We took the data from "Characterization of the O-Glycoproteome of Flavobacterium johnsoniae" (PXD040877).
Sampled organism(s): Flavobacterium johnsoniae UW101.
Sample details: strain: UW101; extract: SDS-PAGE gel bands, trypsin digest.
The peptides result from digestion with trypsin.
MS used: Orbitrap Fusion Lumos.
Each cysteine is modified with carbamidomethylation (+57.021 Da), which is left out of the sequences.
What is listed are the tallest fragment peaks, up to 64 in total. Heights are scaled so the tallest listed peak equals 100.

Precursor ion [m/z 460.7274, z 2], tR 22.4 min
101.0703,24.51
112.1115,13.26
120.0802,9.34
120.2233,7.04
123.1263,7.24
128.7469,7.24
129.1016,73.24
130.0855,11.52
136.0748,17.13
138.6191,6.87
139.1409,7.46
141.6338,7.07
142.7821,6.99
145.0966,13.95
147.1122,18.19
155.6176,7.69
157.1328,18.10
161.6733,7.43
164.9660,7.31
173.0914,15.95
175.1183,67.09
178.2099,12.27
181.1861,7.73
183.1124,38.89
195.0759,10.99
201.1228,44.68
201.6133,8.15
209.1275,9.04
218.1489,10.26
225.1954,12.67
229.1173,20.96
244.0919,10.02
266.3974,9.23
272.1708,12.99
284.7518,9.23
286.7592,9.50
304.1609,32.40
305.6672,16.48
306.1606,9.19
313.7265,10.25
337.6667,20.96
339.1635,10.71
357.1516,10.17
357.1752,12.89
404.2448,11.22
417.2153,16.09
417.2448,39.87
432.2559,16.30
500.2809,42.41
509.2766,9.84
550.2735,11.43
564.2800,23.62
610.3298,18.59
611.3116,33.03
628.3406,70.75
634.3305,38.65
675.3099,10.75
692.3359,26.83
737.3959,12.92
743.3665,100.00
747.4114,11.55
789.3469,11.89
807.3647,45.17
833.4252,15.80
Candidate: LDQM[+15.9949]IER [near certain, 99%]
Elemental formula: C37H65N11O14S
Precursor mass error: -3.3 ppm
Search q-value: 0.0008
From protein: Aldehyde dehydrogenase (Fjoh_4713, A5FAQ7)
Position in protein: 278-284
Order taken from the database: none
Annotated peaks: 175.1183 (y(1)); 304.1609 (y(2)); 417.2448 (y(3)); 564.2800 (y(4)); 692.3359 (y(5)); 807.3647 (y(6)); 229.1173 (b(2)); 357.1752 (b(3)); 500.2809 (y(4)-CH4SO); 628.3406 (y(5)-CH4SO); 675.3099 (y(5)-NH3); 337.6667 (y(5)-H2O 2+); 743.3665 (y(6)-CH4SO); 789.3469 (y(6)-H2O); 339.1635 (b(3)-H2O); 201.1228 (a(2)); 101.0703 (Q immonium)